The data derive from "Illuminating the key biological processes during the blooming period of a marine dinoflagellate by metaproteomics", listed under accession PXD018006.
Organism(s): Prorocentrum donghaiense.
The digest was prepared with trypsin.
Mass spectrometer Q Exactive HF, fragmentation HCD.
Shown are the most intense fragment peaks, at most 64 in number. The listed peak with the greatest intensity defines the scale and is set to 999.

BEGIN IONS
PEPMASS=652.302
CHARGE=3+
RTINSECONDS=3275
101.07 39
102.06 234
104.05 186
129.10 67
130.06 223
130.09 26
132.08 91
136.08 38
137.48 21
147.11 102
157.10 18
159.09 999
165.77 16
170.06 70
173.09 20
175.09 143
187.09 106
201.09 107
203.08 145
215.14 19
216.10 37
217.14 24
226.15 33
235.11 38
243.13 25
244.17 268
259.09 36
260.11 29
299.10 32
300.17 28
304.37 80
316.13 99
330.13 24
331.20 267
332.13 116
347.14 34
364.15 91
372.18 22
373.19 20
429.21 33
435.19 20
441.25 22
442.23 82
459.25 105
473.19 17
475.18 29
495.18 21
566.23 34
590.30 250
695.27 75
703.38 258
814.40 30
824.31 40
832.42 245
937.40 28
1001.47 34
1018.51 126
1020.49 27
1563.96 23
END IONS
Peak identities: [(159.09, "imm. W"), (244.17, "y2"), (331.20, "y3"), (703.38, "y6"), (590.30, "y5"), (832.42, "y7"), (102.06, "imm. E"), (104.05, "imm. M"), (203.08, "b2"), (175.09, "a2"), (1018.51, "y8"), (332.13, "b3"), (201.09, "int(AE)"), (459.25, "y4"), (147.11, "y1"), (316.13, "int(WE)"), (364.15, "int(AEY)"), (442.23, "y4-NH3"), (695.27, "b6"), (129.10, "y1-H2O"), (824.31, "b7"), (101.07, "imm. Q"), (235.11, "int(YA)"), (136.08, "imm. Y"), (216.10, "int(QS)"), (259.09, "int(EE)"), (347.14, "int(MQS)"), (566.23, "b5"), (1001.47, "y8-NH3"), (429.21, "int(ELW)"), (226.15, "y2-H2O"), (814.40, "y7-H2O"), (260.11, "int(MQ)"), (300.17, "int(LW)"), (937.40, "b8"), (130.09, "y1-NH3"), (243.13, "int(EL)"), (330.13, "int(AEE)"), (441.25, "y4-H2O"), (372.18, "int(EEL)"), (373.19, "int(LMQ)"), (435.19, "int(AEYA)"), (173.09, "int(AE-CO)"), (215.14, "int(EL-CO)"), (157.10, "y3-H2O++")]
Hits: {"MAEYAEELWELMQSPK": 0.99}
Formula: C87H131N19O28S2
Bonds covered: 13 of 15
Residues the ladder does not order: M1-A2, Y4-A5